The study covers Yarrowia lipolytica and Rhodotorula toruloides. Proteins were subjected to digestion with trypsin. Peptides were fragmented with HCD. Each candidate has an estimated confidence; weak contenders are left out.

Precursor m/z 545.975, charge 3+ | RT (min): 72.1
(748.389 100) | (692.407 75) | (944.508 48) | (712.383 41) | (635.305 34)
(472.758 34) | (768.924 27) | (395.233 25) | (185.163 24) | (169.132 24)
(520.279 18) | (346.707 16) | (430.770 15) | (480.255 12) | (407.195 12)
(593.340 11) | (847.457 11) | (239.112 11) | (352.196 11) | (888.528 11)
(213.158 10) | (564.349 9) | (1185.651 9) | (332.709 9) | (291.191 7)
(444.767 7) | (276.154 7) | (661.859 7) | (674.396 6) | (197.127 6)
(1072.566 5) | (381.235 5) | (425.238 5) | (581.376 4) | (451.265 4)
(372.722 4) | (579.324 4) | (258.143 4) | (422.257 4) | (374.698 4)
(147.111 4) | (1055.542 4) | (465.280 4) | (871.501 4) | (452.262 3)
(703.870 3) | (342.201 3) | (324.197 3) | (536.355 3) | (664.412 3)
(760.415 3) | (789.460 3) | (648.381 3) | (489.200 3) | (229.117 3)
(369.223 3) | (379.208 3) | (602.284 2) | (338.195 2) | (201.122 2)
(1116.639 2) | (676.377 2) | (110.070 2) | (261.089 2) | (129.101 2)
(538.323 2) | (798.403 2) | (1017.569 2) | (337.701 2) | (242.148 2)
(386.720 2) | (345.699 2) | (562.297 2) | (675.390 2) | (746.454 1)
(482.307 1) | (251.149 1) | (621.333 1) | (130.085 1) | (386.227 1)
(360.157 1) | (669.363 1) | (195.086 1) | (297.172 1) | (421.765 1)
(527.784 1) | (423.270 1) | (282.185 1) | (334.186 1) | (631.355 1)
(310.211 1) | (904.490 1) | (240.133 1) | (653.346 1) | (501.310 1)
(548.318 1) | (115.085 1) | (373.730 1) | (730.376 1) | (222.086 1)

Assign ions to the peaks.
y1+ 147.111
y2+ 276.154
y3+ 407.195
y4+ 520.279
y5+ 635.305
y6+ 748.389
y6++ 374.698
y7+ 847.457
y8+ 944.508
y8++ 472.758
y9+ 1072.566
y10+ 1185.651
y11++ 661.859
y12++ 712.383
y13++ 768.924
b2+ 213.158
b4+ 451.265
b5+ 564.349
b6+ 692.407
b6++ 346.707
b7+ 789.460
b7++ 395.233
b8+ 888.528
b8++ 444.767
b9++ 501.310
b10+ 1116.639
y1-H2O+ 129.101
y1-NH3+ 130.085
y2-H2O+ 258.143
y6-H2O+ 730.376
y9-NH3+ 1055.542
y9-H2O++ 527.784
y11-NH3++ 653.346
y12-NH3++ 703.870
y13-NH3++ 760.415
b6-H2O+ 674.396
b6-H2O++ 337.701
b6-NH3++ 338.195
b7-H2O++ 386.227
b7-NH3++ 386.720
b8-NH3+ 871.501
a2+ 185.163
a4+ 423.270
a5+ 536.355
a6+ 664.412
int(PV-CO) 169.132
int(PV) 197.127
int(LD-CO) 201.122
int(LD) 229.117
int(TH) 239.112
int(LQ) 242.148
int(HL) 251.149
int(ME) 261.089
int(PVL) 310.211
int(LTH-H2O) 334.186
int(LDI) 342.201
int(LTH) 352.196
int(DIM) 360.157
int(HLQ) 379.208
int(PVLD) 425.238
int(LTHL) 465.280
int(THLQ) 480.255
int(DIME) 489.200
int(PVLDI) 538.323
int(PVLDIM) 669.363
H immonium 110.070

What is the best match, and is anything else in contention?
1) VLTHLQPVLDIMEK	very strong

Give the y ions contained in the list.
y1, y2, y3, y4, y5, y6, y7, y8, y9, y10, y11, y12 and y13.

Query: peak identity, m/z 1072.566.
m/z 1072.566 is due to y9+, that is, the last 9 residues (QPVLDIMEK), charge 1+.

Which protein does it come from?
RHTO0S06e04368g1_1 (RHTO0S_06e04368g, A0A061B210, Rhodotorula toruloides), residues 181 to 194; number of other genes with the same peptide: 1.